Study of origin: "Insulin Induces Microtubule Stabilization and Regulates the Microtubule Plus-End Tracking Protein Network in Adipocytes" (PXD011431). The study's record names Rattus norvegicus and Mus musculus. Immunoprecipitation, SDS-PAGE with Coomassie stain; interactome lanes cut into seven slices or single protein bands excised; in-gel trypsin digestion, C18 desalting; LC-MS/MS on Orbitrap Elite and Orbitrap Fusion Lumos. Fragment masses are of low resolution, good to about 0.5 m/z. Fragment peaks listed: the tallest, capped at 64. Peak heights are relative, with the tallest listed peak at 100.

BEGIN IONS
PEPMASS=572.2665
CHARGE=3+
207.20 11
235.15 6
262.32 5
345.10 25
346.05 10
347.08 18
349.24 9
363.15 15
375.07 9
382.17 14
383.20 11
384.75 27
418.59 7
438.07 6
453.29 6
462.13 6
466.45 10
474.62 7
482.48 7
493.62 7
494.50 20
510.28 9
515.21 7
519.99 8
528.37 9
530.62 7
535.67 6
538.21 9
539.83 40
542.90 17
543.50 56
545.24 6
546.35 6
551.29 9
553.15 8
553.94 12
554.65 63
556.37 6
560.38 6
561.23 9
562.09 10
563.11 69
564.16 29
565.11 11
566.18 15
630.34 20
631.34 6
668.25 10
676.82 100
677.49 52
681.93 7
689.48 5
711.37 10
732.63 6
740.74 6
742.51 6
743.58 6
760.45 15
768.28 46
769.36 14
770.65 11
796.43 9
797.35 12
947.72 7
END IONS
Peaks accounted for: 207.20 = a2, 235.15 = b2, 262.32 = y2, 345.10 = b3-H2O, 349.24 = y3, 363.15 = b3, 384.75 = y7++, 466.45 = y8++, 543.50 = y10++, 546.35 = y5-H2O, 630.34 = b6, 631.34 = b6 isotope, 676.82 = y13++, 711.37 = y6, 740.74 = y14++, 768.28 = y7, 769.36 = y7 isotope
Call: SFQPLGPGYGM[Oxidation]SQSSR
Probability correct: 0.99
Calculated mass: 1713.7781 Da | Share of listed intensity explained: 37% | Bond coverage: 8 of 15